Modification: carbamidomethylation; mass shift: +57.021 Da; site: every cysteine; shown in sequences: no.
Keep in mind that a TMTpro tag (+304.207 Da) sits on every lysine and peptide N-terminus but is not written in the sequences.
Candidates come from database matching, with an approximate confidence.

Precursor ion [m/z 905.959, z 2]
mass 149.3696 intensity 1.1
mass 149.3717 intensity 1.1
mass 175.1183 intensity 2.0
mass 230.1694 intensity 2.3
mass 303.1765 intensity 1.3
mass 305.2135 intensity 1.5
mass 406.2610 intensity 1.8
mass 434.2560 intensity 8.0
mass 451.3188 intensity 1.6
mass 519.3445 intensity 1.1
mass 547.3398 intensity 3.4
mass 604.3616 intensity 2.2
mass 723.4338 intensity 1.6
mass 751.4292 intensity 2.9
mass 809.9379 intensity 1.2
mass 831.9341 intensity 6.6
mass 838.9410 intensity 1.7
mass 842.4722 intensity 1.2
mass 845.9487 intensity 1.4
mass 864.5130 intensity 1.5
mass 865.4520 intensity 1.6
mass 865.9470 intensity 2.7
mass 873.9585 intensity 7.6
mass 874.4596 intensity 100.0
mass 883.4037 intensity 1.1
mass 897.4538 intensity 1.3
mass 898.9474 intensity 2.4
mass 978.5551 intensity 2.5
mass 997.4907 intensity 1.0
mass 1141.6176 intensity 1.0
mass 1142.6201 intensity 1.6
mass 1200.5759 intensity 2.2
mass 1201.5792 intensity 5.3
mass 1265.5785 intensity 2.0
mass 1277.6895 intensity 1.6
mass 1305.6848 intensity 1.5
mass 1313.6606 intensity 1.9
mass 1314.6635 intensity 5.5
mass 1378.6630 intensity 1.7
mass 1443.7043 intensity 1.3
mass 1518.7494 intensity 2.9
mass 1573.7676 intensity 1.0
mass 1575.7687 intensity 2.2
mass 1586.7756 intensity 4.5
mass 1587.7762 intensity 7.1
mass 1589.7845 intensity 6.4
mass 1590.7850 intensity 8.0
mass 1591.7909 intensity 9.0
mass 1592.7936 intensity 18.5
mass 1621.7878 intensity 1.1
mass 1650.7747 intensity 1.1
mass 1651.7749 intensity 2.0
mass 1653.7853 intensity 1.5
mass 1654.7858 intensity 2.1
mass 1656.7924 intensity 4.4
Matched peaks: 175.1183 = y1+ +R | 303.1765 = y2+ +Q | 434.2560 = b1+ +E | 547.3398 = b2+ +I | 604.3616 = b3+ +G | 751.4292 = b4+ +F | 864.5130 = b5+ +I | 978.5551 = b6+ +N | 1141.6176 = b7+ +Y | 883.4037 = y7-CH4SO+ | 1200.5759 = y10-CH4SO+ | 1313.6606 = y11-CH4SO+ | 406.2610 = a1+ | 519.3445 = a2+ | 723.4338 = a4+ | 873.9585 = p-CH4SO++ | 305.2135 = tag ion
Possible sequences:
1) EIGFINYYGM[+15.9949]QR	very likely
Theoretical neutral mass: 1809.9044 Da
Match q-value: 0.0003
Measured neutral mass: 1809.903 Da

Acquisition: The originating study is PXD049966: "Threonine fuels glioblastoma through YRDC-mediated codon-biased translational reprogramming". Sampled organism(s): Homo sapiens. Experimental condition: strain: GSC456; material: glioblastoma stem cells; health: glioblastoma; fraction: 04. Proteins were subjected to digestion with trypsin. These are HCD spectra acquired on Orbitrap Fusion Lumos.